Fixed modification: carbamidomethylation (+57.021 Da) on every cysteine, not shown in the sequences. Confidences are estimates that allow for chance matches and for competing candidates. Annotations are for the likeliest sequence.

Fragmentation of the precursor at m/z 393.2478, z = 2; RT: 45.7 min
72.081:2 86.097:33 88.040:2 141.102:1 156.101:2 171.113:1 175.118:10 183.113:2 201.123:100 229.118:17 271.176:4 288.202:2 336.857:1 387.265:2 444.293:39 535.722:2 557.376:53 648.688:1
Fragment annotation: 72.081 (Imm-V), 86.097 (Imm-L/I), 88.040 (a1), 171.113 (int LG), 175.118 (y1), 201.123 (a2), 229.118 (b2), 271.176 (y2-NH3), 288.202 (y2), 444.293 (y4), 557.376 (y5)
Sequences that fit:
1. DILGVLR (very strong, 99%)
PTMs: none | Formula: C35H64N10O10 | Bond coverage: 4 of 6 | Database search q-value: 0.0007 | Protein: Alpha-ketoglutarate decarboxylase (kgd, A0A9R0P5B5) | Taxon: Amycolatopsis mediterranei | Measured neutral mass: 784.481 Da | Residues the ladder does not order: D1-I2, G4-V5

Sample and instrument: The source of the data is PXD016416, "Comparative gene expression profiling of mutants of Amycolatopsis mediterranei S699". The sample is from Amycolatopsis mediterranei S699. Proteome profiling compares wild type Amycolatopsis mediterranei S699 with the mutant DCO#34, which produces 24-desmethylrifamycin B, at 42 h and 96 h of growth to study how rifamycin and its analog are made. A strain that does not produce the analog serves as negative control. Recorded for this sample: material: cells. Proteolytic enzyme: trypsin. Which instrument? Q Exactive.